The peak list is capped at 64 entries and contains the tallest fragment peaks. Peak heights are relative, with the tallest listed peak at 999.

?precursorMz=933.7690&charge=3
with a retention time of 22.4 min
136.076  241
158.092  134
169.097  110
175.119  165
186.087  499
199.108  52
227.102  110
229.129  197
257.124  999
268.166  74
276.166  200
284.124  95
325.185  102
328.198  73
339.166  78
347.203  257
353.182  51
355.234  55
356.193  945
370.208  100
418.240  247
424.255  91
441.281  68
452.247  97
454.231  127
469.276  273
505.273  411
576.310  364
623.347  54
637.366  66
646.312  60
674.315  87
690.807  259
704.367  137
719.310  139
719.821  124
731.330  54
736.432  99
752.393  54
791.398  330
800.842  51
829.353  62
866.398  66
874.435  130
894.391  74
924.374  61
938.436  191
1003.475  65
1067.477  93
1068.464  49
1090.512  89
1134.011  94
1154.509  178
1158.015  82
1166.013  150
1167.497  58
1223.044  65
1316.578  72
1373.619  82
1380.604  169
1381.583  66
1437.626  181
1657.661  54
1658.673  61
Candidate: NAAVLPAVGEGYGYGPESEM(+15.99)SQASAATR
Posterior probability: 99%
Modified residues: oxidation on M20; Formula: C118H183N33O44S; Calculated mass: 2798.2817 Da; Explained intensity: 86%; Backbone bonds with an ion: 21 of 27; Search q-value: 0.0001; Source protein: RNA-binding protein 4B (Rbm4b, Q8VE92); Residues: 307-334; Species: Mus musculus; Measured neutral mass: 2798.285 Da; Order not fixed by the main ion series: N1-A2, P6-A7, G9-Y12, P16-E17
Peak assignments:
- imm. Y, 136.08
- a2, 158.09
- int(PA), 169.10
- y1, 175.12
- b2, 186.09
- int(PE-CO), 199.11
- int(PE), 227.10
- a3, 229.13
- b3, 257.12
- int(PAV), 268.17
- y2, 276.17
- int(GPE), 284.12
- int(PAVG), 325.19
- a4, 328.20
- b4-NH3, 339.17
- y3, 347.20
- int(AAVL), 355.23
- b4, 356.19
- y4, 418.24
- a5, 441.28
- b5-NH3, 452.25
- int(PAVGE), 454.23
- b5, 469.28
- y5, 505.27
- y6, 576.31
- b7, 637.37
- y13++, 690.81
- y7, 704.37
- y14++, 719.31
- b8, 736.43
- y8, 791.40
- y15++, 800.84
- y16++, 829.35
- y9-CH4SO, 874.44
- y9, 938.44
- y10-CH4SO, 1003.48
- y10, 1067.48
- y11-CH4SO, 1090.51
- y23-CH4SO++, 1134.01
- y11, 1154.51
- y23++, 1166.01
- y14-CH4SO, 1373.62
- y13, 1380.60
- y14, 1437.63

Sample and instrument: Origin (species): Mus musculus. Conditions of this sample: material: brain lysate; extract: RNA pulldown eluate (biotin elution). Digestion of the proteins employed trypsin. The peptides were measured on Q Exactive HF.